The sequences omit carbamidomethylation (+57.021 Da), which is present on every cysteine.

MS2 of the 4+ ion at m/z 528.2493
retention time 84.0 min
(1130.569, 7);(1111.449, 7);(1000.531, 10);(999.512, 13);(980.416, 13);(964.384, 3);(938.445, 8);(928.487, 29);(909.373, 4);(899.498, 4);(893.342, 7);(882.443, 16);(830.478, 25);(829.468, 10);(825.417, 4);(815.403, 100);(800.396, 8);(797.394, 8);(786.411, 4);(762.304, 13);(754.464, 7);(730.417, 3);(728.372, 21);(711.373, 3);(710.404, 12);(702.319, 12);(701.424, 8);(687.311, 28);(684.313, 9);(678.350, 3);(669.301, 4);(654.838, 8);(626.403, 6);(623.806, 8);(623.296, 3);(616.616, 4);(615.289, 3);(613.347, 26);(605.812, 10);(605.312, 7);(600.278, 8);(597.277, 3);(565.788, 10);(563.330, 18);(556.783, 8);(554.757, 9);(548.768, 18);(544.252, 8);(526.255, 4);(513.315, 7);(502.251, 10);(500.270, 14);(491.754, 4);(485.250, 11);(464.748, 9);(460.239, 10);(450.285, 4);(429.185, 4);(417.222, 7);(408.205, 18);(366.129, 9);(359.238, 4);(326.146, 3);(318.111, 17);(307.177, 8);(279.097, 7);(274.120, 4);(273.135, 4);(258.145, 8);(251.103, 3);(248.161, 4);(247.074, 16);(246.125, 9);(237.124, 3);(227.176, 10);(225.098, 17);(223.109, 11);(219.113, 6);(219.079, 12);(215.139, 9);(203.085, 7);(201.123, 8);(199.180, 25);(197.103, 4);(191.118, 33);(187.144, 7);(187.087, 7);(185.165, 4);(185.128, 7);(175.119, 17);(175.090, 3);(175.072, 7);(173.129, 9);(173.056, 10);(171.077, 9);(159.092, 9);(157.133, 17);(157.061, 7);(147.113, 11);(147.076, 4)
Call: AFSHTASYDMAISDYFRK (confident)
Chemical formula: C95H136N24O29S
Precursor error: +2.6 ppm
Backbone bonds with an ion: 13 of 17
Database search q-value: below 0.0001
Organism: Nematostella vectensis
Neutral mass: 2108.968 Da
Stretches of unproven order: A1-F2, S3-T5, F16-R17
Fragment annotation: 147.113 (y1), 191.118 (a2), 219.113 (b2), 307.177 (y4 2+), 318.111 (int DMA), 326.146 (int SHT), 366.129 (int SYD), 408.205 (y6 2+), 450.285 (y3), 464.748 (y7 2+), 491.754 (y8-NH3 2+), 500.270 (y8 2+), 544.252 (b5), 556.783 (y9-H2O 2+), 565.788 (y9 2+), 597.277 (b6-H2O), 613.347 (y4), 615.289 (b6), 623.296 (y10 2+), 684.313 (b7-H2O), 702.319 (b7), 728.372 (y5), 797.394 (y6-H2O), 815.403 (y6), 928.487 (y7), 980.416 (b9), 999.512 (y8), 1111.449 (b10), 1130.569 (y9)

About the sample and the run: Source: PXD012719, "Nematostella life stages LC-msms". The biological source of the sample is Nematostella vectensis. Proteins were digested with trypsin. Fragment spectra were generated by HCD and measured on Q Exactive.